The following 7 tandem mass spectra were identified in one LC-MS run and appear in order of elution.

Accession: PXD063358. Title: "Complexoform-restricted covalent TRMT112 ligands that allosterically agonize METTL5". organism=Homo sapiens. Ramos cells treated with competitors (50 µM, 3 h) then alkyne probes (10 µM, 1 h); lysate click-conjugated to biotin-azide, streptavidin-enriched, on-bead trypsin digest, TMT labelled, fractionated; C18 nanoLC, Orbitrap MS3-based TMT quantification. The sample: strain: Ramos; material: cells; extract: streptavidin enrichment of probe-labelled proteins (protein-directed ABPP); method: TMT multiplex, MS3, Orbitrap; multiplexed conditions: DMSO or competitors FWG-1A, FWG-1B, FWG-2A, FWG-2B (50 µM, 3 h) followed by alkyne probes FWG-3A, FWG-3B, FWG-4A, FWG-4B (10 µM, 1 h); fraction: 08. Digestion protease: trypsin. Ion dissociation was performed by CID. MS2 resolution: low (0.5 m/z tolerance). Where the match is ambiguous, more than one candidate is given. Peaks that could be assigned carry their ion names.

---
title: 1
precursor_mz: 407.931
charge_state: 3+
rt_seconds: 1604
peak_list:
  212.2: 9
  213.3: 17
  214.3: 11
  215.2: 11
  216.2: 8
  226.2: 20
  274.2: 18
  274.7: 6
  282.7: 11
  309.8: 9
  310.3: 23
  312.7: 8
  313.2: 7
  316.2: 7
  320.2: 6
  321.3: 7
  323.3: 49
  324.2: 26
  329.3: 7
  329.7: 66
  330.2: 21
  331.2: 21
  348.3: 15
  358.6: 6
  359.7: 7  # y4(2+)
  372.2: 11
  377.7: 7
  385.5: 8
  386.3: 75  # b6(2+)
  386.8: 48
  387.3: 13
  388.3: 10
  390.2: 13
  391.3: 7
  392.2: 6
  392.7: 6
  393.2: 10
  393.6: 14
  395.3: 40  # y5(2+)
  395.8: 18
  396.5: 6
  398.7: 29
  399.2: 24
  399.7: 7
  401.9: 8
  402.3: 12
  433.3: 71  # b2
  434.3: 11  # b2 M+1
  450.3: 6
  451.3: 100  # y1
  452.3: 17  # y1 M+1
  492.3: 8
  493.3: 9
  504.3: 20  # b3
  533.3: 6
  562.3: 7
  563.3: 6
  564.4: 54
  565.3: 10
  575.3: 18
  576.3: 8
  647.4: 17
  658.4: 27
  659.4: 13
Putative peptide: [TMTpro]-GAAGLPK[TMTpro]
P(correct): 0.95
Calculated mass: 1220.7738 Da | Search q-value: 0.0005

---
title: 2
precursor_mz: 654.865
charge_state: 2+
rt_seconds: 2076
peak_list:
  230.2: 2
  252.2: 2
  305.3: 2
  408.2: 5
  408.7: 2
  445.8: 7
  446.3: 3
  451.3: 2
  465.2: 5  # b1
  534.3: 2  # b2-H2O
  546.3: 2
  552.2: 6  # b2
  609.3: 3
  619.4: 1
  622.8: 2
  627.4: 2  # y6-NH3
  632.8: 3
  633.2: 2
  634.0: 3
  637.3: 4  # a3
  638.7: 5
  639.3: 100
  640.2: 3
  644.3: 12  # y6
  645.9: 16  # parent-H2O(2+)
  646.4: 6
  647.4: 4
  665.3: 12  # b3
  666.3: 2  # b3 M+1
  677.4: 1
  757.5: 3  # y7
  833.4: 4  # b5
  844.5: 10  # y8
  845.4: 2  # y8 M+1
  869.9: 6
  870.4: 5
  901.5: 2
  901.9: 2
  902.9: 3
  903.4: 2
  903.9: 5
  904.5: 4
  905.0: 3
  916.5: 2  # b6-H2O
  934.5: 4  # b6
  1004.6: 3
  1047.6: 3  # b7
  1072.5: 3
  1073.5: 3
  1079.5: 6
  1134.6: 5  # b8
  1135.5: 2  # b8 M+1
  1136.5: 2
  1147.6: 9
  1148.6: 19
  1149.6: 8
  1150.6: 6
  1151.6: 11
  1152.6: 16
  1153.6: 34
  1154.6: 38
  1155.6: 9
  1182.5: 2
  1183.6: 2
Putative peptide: [TMTpro]-C[Carbamidomethyl]SLPATLSR
P(correct): 0.99
Calculated mass: 1307.7192 Da | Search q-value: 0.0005

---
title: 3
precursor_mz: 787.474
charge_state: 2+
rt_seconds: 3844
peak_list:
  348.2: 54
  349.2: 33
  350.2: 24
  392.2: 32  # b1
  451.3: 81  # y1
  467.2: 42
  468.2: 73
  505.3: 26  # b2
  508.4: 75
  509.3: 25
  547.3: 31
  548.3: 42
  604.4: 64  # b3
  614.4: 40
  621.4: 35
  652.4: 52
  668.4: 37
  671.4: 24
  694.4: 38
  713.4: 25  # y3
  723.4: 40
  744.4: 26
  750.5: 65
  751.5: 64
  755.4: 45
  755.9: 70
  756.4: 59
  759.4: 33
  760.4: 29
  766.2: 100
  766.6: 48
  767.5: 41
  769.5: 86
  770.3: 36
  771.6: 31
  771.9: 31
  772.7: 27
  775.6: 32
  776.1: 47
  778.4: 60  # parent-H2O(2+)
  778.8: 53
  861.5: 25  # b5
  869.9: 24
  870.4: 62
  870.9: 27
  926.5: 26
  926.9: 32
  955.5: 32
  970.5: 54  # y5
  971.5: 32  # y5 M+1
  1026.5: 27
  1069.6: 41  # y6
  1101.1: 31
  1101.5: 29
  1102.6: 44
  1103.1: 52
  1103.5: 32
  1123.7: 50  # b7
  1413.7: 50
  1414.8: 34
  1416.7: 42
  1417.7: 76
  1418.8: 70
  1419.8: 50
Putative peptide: [TMTpro]-SIVQEYVK[TMTpro]
P(correct): 0.85
Calculated mass: 1572.9372 Da | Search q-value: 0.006

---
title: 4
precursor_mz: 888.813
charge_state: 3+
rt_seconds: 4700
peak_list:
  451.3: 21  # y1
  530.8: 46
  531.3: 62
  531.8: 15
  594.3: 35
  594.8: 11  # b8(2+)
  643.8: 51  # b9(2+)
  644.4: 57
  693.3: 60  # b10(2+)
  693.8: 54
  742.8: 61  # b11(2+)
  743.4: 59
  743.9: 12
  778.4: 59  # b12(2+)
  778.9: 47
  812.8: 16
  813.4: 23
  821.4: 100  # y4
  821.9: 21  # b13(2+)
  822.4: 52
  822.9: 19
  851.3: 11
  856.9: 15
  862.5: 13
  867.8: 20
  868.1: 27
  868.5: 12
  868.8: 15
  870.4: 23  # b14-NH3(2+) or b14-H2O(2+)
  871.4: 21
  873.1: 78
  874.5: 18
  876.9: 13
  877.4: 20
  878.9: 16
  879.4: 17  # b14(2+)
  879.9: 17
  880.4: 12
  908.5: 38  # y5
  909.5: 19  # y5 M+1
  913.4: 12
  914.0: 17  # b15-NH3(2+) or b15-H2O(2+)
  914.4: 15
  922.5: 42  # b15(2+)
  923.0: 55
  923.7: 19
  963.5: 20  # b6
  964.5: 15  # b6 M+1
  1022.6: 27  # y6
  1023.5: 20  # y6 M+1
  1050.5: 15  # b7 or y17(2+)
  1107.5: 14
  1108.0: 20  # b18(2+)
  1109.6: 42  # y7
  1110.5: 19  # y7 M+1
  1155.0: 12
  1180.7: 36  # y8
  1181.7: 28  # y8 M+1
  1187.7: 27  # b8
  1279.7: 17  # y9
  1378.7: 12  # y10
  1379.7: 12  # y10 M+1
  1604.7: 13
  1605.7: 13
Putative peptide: [TMTpro]-FLGPEDSHVVVASNSPC[Carbamidomethyl]LK[TMTpro]
P(correct): 0.99
Calculated mass: 2663.4238 Da | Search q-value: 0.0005

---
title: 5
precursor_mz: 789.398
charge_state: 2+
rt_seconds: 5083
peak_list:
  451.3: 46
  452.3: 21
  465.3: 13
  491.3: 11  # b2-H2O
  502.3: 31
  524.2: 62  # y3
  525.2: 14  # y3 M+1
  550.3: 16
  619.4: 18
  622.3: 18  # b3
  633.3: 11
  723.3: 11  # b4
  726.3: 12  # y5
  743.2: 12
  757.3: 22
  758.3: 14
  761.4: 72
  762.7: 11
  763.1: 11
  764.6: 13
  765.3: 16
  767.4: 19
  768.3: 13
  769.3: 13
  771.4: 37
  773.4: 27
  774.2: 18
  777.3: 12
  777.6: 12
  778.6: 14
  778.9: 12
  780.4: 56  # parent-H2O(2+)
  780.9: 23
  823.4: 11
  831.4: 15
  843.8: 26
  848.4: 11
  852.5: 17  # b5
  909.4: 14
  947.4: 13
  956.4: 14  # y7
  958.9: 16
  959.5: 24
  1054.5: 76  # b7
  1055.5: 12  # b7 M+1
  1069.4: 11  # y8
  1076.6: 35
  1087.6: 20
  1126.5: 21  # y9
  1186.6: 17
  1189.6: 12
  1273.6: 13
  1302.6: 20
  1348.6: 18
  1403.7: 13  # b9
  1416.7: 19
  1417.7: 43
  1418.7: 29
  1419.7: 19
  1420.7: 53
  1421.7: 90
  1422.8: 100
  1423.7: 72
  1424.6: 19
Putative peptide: [TMTpro]-FGITESDWYR
P(correct): 0.99
Calculated mass: 1576.7846 Da | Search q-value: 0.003

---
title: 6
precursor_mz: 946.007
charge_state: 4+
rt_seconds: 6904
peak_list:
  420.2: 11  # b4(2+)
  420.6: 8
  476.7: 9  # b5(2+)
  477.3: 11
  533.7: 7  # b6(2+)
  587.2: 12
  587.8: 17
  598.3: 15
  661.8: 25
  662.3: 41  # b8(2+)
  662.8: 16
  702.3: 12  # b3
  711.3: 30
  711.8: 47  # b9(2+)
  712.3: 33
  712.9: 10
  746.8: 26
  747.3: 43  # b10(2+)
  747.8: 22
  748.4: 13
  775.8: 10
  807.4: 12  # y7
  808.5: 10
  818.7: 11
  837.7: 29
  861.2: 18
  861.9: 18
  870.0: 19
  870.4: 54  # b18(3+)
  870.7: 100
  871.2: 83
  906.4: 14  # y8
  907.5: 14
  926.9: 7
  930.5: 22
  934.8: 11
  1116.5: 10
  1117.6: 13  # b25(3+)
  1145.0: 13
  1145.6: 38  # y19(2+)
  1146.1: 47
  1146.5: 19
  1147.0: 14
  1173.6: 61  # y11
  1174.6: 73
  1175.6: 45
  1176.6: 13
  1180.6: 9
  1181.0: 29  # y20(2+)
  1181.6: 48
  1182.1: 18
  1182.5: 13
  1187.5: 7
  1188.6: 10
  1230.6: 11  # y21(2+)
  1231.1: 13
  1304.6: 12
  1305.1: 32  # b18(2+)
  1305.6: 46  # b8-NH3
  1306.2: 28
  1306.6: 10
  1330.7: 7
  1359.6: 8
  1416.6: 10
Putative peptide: [TMTpro]-AYYHLLEQVAPK[TMTpro]GDEEGVPAVVIDM[Oxidation]SGLR
P(correct): 0.90
Calculated mass: 3780.0053 Da | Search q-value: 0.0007

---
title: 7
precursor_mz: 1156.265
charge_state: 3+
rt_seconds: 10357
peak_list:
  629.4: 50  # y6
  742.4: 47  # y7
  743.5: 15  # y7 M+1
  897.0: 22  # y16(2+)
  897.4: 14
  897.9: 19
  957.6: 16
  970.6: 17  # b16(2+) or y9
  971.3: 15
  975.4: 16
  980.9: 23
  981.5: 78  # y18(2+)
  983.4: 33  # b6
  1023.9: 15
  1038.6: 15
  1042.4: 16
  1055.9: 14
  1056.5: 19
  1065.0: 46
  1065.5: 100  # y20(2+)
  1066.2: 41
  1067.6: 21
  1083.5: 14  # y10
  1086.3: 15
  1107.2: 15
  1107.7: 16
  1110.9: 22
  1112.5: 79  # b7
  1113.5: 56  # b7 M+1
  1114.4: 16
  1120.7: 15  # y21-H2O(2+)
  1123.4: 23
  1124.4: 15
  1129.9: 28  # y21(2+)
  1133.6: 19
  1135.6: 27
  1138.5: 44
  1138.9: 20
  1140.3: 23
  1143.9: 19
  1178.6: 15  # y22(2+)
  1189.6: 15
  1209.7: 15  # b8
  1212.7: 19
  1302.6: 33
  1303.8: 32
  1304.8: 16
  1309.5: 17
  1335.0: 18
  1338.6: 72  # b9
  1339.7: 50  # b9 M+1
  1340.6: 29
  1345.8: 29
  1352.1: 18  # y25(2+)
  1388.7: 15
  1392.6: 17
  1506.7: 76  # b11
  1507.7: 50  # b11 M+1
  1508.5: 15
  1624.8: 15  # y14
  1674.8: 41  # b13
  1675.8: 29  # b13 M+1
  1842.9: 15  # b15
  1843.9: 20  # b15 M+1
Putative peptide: [TMTpro]-EFLAAM[Oxidation]EPEPAPAPAPEEWLDILGNGLLR
P(correct): 0.90
Calculated mass: 3465.7815 Da | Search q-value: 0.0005